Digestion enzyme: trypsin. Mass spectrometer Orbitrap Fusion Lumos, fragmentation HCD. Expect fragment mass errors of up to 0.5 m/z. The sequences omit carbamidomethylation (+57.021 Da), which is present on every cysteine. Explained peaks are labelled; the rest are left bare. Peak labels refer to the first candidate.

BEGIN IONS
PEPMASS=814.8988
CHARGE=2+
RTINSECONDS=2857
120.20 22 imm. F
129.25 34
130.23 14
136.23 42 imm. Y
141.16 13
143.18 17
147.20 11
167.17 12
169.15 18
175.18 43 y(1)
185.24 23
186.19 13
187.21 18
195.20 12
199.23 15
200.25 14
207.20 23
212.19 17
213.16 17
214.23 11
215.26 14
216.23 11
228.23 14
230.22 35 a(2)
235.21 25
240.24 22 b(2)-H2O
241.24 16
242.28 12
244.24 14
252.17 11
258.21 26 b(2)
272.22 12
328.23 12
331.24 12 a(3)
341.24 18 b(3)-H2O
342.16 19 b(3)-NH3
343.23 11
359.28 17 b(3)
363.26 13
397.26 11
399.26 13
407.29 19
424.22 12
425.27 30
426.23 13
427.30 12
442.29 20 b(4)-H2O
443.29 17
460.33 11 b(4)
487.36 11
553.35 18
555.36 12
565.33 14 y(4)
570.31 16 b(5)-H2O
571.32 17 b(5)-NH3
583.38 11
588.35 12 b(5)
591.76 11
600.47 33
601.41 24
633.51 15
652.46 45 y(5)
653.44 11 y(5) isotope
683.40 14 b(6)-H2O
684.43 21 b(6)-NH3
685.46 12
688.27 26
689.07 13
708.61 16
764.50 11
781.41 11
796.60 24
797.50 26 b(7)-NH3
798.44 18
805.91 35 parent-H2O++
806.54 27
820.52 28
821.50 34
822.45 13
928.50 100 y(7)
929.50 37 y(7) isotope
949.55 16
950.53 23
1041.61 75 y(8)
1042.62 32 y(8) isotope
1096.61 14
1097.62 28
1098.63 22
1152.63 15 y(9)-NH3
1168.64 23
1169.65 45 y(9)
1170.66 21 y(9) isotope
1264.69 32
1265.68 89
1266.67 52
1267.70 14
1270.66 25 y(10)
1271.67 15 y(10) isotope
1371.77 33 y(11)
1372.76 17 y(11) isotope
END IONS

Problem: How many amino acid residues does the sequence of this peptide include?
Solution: The peptide has 13 residues.

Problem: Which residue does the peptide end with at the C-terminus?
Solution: R = arginine.

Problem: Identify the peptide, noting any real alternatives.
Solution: QETTQLIYSNFER, 99%

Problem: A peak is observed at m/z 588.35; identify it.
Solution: m/z 588.35 represents b(5), namely the first 5 residues (QETTQ), charge 1+.

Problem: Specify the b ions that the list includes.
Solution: b2, b3, b4 and b5.

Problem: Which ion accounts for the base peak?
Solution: m/z 928.50 represents y(7), namely the last 7 residues (IYSNFER), charge 1+.

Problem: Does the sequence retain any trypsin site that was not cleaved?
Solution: No missed cleavages.